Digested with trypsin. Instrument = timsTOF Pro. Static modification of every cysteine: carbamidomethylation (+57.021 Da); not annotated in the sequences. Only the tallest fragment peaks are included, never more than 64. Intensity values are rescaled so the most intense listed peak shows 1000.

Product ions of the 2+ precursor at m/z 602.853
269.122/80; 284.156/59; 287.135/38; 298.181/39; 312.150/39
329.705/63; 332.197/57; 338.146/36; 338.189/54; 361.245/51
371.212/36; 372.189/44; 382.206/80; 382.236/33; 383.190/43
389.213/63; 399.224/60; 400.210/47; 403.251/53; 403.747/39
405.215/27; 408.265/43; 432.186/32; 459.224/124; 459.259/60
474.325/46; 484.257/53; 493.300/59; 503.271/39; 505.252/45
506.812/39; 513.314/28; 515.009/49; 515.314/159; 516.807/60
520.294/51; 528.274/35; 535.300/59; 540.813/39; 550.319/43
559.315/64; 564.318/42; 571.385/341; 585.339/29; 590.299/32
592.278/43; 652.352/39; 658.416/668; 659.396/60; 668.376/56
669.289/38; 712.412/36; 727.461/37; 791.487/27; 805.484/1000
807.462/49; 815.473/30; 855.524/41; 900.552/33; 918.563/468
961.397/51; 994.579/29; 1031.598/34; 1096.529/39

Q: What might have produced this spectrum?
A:
- ASQLFSPLTLK: 99%

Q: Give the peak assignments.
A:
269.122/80 b3-18; 284.156/59 ?; 287.135/38 b3; 298.181/39 ?; 312.150/39 ?
329.705/63 y6^2; 332.197/57 ?; 338.146/36 ?; 338.189/54 ?; 361.245/51 y3
371.212/36 ?; 372.189/44 ?; 382.206/80 b4-18; 382.236/33 ?; 383.190/43 b4-17
389.213/63 ?; 399.224/60 internal SPLT; 400.210/47 ?; 403.251/53 y7^2; 403.747/39 ?
405.215/27 ?; 408.265/43 ?; 432.186/32 ?; 459.224/124 ?; 459.259/60 ?
474.325/46 y4; 484.257/53 ?; 493.300/59 ?; 503.271/39 ?; 505.252/45 ?
506.812/39 ?; 513.314/28 ?; 515.009/49 ?; 515.314/159 ?; 516.807/60 ?
520.294/51 ?; 528.274/35 ?; 535.300/59 ?; 540.813/39 ?; 550.319/43 ?
559.315/64 ?; 564.318/42 ?; 571.385/341 y5; 585.339/29 ?; 590.299/32 ?
592.278/43 ?; 652.352/39 ?; 658.416/668 y6; 659.396/60 ?; 668.376/56 ?
669.289/38 ?; 712.412/36 ?; 727.461/37 ?; 791.487/27 ?; 805.484/1000 y7
807.462/49 ?; 815.473/30 ?; 855.524/41 ?; 900.552/33 y8-18; 918.563/468 y8
961.397/51 ?; 994.579/29 ?; 1031.598/34 ?; 1096.529/39 ?

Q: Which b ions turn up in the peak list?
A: b3.